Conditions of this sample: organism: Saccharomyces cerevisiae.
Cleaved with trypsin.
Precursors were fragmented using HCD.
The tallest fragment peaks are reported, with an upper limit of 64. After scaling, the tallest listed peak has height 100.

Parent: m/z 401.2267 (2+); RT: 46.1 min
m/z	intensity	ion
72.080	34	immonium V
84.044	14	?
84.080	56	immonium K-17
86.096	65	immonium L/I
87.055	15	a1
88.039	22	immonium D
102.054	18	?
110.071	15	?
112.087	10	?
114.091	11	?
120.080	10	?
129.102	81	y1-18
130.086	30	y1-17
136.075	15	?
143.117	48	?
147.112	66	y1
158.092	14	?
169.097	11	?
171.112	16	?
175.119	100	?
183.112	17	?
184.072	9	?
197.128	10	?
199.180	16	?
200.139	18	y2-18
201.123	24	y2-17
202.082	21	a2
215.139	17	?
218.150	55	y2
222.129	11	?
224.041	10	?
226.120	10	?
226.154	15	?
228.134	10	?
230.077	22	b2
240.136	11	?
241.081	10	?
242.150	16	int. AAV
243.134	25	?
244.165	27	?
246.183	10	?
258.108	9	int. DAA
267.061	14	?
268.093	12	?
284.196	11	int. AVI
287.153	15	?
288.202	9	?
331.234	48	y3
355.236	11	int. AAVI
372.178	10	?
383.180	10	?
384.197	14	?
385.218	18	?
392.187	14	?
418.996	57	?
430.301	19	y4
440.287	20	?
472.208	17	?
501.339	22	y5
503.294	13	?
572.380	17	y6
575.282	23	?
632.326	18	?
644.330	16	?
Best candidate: NDAAVIAK (confidence 99%)
PTMs: none
Chemical formula: C34H60N10O12
Theoretical neutral mass: 800.4392 Da
Mass error: -0.5 ppm
Share of listed intensity explained: 46%
Cleavages seen: 6 of 7
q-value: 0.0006
Residues the ladder does not order: N1-D2